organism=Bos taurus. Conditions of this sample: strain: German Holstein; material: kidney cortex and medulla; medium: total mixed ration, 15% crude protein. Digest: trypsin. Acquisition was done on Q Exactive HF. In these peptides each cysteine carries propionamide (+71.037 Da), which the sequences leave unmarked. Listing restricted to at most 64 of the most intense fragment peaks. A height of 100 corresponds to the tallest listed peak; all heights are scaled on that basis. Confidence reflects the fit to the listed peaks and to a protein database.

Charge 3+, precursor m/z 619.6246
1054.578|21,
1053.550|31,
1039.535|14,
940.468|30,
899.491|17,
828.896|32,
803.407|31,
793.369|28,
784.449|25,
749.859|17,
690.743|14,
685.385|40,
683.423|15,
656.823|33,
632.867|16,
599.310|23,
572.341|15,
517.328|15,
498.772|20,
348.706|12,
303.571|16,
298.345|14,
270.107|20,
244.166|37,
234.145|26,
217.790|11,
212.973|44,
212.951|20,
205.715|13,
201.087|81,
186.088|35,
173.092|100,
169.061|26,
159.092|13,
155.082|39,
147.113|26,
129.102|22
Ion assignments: {"147.113": "y(1)", "234.145": "y(2)", "572.341": "y(5)", "803.407": "y(7)", "940.468": "y(8)", "1039.535": "y(9)", "599.310": "y(11)++", "656.823": "y(12)++", "749.859": "y(13)++", "793.369": "y(14)++", "828.896": "y(15)++", "201.087": "b(2)", "129.102": "y(1)-H2O", "173.092": "a(2)", "159.092": "Imm-W"}
Shortlist:
- AEASWDSAVHGCPQLSK | 99%
Mods: only the fixed ones | Precursor mass error: -0.2 ppm | Cleavages seen: 11 of 16 | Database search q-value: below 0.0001 | Taxon: Bos taurus